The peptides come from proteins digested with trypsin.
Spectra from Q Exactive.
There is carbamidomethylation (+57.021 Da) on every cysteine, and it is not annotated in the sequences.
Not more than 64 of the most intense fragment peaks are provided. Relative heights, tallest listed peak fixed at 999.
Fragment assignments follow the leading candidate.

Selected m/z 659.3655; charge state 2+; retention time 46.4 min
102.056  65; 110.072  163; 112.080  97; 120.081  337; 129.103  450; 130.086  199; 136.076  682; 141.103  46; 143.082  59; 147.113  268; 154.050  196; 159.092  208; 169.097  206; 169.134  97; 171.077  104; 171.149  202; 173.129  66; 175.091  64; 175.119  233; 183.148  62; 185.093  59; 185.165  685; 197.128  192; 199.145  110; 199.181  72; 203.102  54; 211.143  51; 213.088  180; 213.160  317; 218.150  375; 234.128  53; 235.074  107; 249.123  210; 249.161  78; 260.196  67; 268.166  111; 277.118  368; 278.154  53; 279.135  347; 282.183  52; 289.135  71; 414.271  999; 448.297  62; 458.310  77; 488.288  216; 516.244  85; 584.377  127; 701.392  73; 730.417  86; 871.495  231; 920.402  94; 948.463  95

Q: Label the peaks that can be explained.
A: 129.103 y1-H2O+, 130.086 y1-NH3+, 147.113 y1+, 159.092 imm(W), 185.165 a2+, 213.160 b2+, 218.150 y2+, 268.166 internal-GIP, 282.183 b3-H2O+, 414.271 y4+, 584.377 y6+

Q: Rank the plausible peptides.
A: {"IVSM[Oxidation]WTGIPVAK": 0.99}

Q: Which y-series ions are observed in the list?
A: y1, y2, y4 and y6.

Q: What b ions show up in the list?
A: b2.

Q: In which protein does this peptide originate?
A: Chaperone protein ClpB (clpB, A0AA87TF51, Treponema medium), residues 543 to 554 (not unique: other genes encoding it, 1).

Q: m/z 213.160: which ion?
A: The annotation at m/z 213.160 is b2+, which stands for the first 2 residues (IV), charge 1+.